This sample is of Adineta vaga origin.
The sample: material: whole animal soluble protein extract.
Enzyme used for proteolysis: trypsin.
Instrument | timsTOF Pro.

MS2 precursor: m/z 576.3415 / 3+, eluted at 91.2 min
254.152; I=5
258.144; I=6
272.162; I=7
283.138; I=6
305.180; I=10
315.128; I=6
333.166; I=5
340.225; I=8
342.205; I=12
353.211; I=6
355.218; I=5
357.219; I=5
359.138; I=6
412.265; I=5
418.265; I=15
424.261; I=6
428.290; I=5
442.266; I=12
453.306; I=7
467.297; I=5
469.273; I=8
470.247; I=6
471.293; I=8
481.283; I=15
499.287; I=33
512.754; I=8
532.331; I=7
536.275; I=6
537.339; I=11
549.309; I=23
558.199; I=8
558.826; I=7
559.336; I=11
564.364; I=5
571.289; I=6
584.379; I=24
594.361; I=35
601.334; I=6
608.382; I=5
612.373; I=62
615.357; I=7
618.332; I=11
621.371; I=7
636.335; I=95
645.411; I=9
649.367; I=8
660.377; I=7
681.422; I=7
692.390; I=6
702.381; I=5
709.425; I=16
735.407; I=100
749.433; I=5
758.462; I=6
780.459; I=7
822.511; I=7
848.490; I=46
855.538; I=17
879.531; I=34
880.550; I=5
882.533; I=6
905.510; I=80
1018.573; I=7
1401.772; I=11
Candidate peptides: {"VLITGAGPIGLVSM(+15.99)LAAK": "very likely, 90%"}
Theoretical neutral mass: 1726.0063 Da | Matched intensity: 61% | Bonds covered: 8 of 17 | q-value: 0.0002
Fragment ions: 272.162 -> y(3)-NH3+; 283.138 -> internal GAGP; 537.339 -> b(6)-H2O+; 549.309 -> y(5)+; 584.379 -> a(7)+; 594.361 -> b(7)-H2O+; 612.373 -> b(7)+; 618.332 -> y(6)-H2O+; 636.335 -> y(6)+; 692.390 -> y(15)-H2O++; 709.425 -> b(8)+; 735.407 -> y(7)+; 822.511 -> b(9)+; 848.490 -> y(8)+; 879.531 -> b(10)+; 905.510 -> y(9)+; 1401.772 -> y(15)+